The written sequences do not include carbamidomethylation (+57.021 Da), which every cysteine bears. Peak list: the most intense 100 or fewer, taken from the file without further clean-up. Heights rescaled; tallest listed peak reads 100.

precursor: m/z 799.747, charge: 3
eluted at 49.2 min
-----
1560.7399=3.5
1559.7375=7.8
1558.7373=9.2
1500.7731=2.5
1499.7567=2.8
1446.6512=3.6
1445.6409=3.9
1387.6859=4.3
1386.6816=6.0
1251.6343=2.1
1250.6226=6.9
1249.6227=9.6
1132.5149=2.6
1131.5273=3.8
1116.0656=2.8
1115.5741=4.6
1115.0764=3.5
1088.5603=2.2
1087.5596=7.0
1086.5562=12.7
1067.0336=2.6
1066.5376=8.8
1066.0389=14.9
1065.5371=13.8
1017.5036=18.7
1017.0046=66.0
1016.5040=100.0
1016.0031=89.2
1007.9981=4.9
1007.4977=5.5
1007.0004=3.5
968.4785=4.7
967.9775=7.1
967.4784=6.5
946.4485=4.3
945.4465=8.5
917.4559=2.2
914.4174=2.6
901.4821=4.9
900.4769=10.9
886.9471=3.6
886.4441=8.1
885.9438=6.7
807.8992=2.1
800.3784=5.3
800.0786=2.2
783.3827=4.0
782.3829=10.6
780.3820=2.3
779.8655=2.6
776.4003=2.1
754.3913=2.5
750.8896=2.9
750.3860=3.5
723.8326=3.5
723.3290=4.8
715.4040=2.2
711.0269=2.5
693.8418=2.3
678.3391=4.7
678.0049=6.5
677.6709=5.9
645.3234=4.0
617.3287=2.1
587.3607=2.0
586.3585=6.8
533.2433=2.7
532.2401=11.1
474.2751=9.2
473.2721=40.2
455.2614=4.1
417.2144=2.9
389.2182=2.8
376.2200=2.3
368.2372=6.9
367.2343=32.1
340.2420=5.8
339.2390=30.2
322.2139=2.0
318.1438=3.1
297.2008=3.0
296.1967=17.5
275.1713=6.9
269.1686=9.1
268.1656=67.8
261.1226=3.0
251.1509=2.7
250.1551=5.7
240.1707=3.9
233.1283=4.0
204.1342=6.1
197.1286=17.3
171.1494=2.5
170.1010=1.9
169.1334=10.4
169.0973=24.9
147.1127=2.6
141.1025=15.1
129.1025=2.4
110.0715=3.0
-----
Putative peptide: APVVPYGVDLHYWGQELPTAGK
Conf.: 99%
Elemental formula: C113H165N27O31
Calculated mass: 2396.2165 Da
Intensity explained: 87%
Backbone bonds with an ion: 18 of 21
Fragment matches: imm H = 110.0715, y(1)-H2O+ = 129.1025, a(2)+ = 141.1025, y(1)+ = 147.1127, b(2)+ = 169.0973, internal PV-CO = 169.1334, b(2)+ isotope = 170.1010, internal PV = 197.1286, y(2)+ = 204.1342, internal PY-CO = 233.1283, a(3)+ = 240.1707, b(3)-H2O+ = 250.1551, internal LH = 251.1509, internal PY = 261.1226, b(3)+ = 268.1656, b(3)+ isotope = 269.1686, y(3)+ = 275.1713, internal PVV = 296.1967, internal PVV isotope = 297.2008, internal PYG = 318.1438, a(4)+ = 339.2390, a(4)+ isotope = 340.2420, b(4)+ = 367.2343, b(4)+ isotope = 368.2372, y(4)+ = 376.2200, internal VPYG = 417.2144, y(5)-H2O+ = 455.2614, y(5)+ = 473.2721, y(5)+ isotope = 474.2751, internal PYGVD = 532.2401, internal PYGVD isotope = 533.2433, y(6)+ = 586.3585, y(6)+ isotope = 587.3607, internal PYGVDL = 645.3234, y(12)++ = 693.8418, y(7)+ = 715.4040, y(13)++ = 750.3860, y(13)++ isotope = 750.8896, y(14)++ = 807.8992, y(16)++ = 885.9438, y(16)++ isotope = 886.4441, y(16)++ 2nd isotope = 886.9471, y(9)+ = 900.4769, y(9)+ isotope = 901.4821, y(17)++ = 967.4784, y(17)++ isotope = 967.9775, y(17)++ 2nd isotope = 968.4785, y(18)-H2O++ = 1007.0004, y(18)-NH3++ = 1007.4977, y(18)-NH3++ isotope = 1007.9981, y(18)++ = 1016.0031, y(18)++ isotope = 1016.5040, y(18)++ 2nd isotope = 1017.0046, y(18)++ 3rd isotope = 1017.5036, y(19)++ = 1065.5371, y(19)++ isotope = 1066.0389, y(19)++ 2nd isotope = 1066.5376, y(19)++ 3rd isotope = 1067.0336, y(10)+ = 1086.5562, y(10)+ isotope = 1087.5596, y(10)+ 2nd isotope = 1088.5603, y(20)++ = 1115.0764, y(20)++ isotope = 1115.5741, y(11)+ = 1249.6227, y(11)+ isotope = 1250.6226, y(11)+ 2nd isotope = 1251.6343, y(12)+ = 1386.6816, y(12)+ isotope = 1387.6859, y(13)+ = 1499.7567, y(13)+ isotope = 1500.7731

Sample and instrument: The sample: run type: standard. MS2 fragmentation method: HCD. Material: synthetic peptides.